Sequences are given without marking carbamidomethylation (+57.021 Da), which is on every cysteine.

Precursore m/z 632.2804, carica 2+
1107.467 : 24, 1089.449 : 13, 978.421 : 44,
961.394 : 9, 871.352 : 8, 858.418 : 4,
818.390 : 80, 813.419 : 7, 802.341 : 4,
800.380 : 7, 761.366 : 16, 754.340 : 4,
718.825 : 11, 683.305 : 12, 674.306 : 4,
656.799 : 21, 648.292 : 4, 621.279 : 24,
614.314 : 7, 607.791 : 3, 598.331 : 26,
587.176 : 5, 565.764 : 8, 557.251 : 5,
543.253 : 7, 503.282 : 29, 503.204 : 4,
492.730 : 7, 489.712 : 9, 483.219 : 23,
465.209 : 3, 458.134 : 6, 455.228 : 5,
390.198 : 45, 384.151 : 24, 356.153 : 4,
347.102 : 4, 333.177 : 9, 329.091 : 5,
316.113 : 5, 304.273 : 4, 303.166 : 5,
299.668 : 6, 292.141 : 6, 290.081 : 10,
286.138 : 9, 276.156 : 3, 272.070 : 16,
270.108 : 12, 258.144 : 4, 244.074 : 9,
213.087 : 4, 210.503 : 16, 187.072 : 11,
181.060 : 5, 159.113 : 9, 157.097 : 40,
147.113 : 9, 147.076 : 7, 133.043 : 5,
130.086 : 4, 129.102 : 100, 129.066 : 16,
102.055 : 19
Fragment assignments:
- 147.113: y1
- 276.156: y2
- 333.177: y3
- 390.198: y4
- 503.282: y5
- 761.366: y7
- 818.390: y8
- 978.421: y9
- 489.712: y9++
- 1107.467: y10
- 157.097: b2
- 286.138: b3
- 130.086: y1-NH3
- 614.314: y6-H2O
- 800.380: y8-H2O
- 961.394: y9-NH3
- 1089.449: y10-H2O
- 129.102: a2
- 258.144: a3
- 187.072: internal-GE
- 272.070: internal-EC-H2O
- 290.081: internal-EC
- 316.113: internal-GEE
- 329.091: internal-ECG-H2O
- 347.102: internal-ECG
- 102.055: imm. E
- 133.043: imm. C(cam)
Sequence: GVECGEELGGEK (99%)
Molecular formula: C50H82N14O22S
Precursor mass error: +1.1 ppm
Intensity explained: 62%
Bond coverage: 9 of 11
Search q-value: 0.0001
Protein match: FFD and TFG box motifs protein (TGGT1_269650, A0A125YUH5)
Taxon: Toxoplasma gondii
Measured neutral mass: 1262.546 Da

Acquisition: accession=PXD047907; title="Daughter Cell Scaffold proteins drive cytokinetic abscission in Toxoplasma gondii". The sample was taken from Toxoplasma gondii GT1. The peptides result from digestion with trypsin. Measured on Q Exactive.